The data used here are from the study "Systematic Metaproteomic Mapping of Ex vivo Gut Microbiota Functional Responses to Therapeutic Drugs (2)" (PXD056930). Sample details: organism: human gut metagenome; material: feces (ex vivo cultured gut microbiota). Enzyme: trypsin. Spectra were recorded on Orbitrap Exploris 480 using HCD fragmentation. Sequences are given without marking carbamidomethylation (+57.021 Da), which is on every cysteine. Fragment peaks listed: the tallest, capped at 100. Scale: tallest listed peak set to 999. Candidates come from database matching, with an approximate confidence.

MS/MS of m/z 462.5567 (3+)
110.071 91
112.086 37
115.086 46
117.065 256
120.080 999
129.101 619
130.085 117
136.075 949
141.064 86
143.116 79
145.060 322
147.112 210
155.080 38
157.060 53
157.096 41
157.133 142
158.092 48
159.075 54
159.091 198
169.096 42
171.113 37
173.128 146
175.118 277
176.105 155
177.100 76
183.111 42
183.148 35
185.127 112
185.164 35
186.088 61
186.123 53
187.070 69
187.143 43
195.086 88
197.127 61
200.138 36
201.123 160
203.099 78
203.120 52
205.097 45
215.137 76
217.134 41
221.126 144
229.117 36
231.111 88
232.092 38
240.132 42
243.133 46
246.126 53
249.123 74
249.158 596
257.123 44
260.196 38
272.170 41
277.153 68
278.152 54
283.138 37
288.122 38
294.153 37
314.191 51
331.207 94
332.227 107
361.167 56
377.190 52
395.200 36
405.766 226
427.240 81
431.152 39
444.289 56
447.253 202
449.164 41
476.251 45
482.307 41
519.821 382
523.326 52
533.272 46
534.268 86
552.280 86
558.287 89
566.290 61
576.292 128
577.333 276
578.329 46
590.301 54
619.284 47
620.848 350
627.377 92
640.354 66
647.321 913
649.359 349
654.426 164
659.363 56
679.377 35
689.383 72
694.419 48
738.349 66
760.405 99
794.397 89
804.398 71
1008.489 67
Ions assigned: 147.112 (y1+), 332.227 (y3+), 447.253 (y4+), 576.292 (y5+), 689.383 (y6+), 804.398 (y7+), 476.251 (y8++), 1008.489 (y9+), 249.123 (b2+), 129.101 (y1-H2O+), 130.085 (y1-NH3+), 558.287 (y5-H2O+), 231.111 (b2-H2O+), 221.126 (a2+), 120.080 (imm F)
Top hit: FTEGFDIEN[Deamidated]GKK
Confidence: near certain, 99%
Not ruled out: n/a
PTMs: deamidation on N9
Chemical formula: C62H92N14O22
Theoretical neutral mass: 1384.6511 Da
Share of listed intensity explained: 24%
Bond coverage: 9 of 11